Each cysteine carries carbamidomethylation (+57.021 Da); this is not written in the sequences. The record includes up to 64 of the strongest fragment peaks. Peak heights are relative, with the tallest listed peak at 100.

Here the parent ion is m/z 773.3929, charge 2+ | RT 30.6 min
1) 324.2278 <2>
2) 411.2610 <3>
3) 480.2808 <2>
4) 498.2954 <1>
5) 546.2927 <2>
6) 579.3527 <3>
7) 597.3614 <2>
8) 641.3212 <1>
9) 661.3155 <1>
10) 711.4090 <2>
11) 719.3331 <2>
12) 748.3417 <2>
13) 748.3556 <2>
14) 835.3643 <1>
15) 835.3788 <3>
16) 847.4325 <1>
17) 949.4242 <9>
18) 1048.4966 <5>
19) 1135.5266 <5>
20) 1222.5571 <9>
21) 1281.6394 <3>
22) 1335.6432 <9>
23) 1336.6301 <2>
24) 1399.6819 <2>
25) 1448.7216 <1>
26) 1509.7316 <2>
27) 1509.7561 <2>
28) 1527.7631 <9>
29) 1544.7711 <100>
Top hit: PLISSVNSSDADNVK [0.99]
Modified residues: none
Explained intensity: 33%
Bonds covered: 11 of 14
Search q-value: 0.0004
Protein match: Uncharacterized protein (D1632_13200, A0A3M7L9A7)
Location: 151-165
Organism: Chryseobacterium nematophagum
Measured neutral mass: 1544.771 Da
Peak identities:
ion	m/z
b3	324.2278
b4	411.2610
b5-H2O	480.2808
b5	498.2954
y5	546.2927
b6-H2O	579.3527
b6	597.3614
y6	661.3155
b7	711.4090
y7	748.3417
y8	835.3788
y9	949.4242
y10	1048.4966
y11	1135.5266
y12	1222.5571
y13	1335.6432
b14	1399.6819
y14	1448.7216

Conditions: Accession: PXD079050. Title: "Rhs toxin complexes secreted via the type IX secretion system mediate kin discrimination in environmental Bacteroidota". Origin (species): Chryseobacterium nematophagum. Sample details: material: culture supernatant (secreted proteins); genotype: wild type; time: overnight culture; extract: TCA precipitation. Enzyme used for proteolysis: trypsin. Instrument = timsTOF HT.